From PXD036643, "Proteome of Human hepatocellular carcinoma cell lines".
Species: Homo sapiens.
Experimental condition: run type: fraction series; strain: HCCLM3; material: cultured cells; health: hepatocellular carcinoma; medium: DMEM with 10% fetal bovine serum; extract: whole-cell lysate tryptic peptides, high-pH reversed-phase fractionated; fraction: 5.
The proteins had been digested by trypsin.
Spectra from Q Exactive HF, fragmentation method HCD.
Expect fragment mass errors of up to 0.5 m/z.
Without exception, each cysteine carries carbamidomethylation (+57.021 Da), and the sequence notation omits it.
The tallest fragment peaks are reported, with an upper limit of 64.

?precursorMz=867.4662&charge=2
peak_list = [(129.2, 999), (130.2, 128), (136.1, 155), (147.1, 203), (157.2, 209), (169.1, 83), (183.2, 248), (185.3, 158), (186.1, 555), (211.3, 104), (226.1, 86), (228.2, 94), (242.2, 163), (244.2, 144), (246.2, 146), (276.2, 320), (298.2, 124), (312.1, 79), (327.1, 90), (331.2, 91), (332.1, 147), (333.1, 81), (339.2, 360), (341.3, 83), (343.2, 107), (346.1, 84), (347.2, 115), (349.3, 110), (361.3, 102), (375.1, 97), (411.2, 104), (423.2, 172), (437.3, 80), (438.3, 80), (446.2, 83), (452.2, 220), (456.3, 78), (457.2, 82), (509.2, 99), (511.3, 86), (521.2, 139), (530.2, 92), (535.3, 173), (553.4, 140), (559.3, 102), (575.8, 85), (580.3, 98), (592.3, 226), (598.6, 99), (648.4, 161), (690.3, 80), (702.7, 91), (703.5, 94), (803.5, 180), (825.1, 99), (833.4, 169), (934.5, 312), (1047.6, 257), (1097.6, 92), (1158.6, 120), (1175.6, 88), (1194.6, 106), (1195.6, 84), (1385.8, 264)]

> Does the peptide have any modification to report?
No.

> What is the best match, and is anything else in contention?
YGKPLQLTLQACDVK (0.99)

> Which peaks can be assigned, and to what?
129.2 y1-H2O, 147.1 y1, 228.2 y2-H2O, 246.2 y2, 331.2 b3-H2O, 332.1 b3-NH3, 343.2 y3-H2O, 349.3 b3, 361.3 y3, 446.2 b4, 521.2 y4, 559.3 b5, 592.3 y5, 833.4 y7, 934.5 y8, 1047.6 y9, 1158.6 y10-NH3, 1175.6 y10, 1385.8 y12

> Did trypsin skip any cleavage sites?
No, none.

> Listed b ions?
b3, b4 and b5.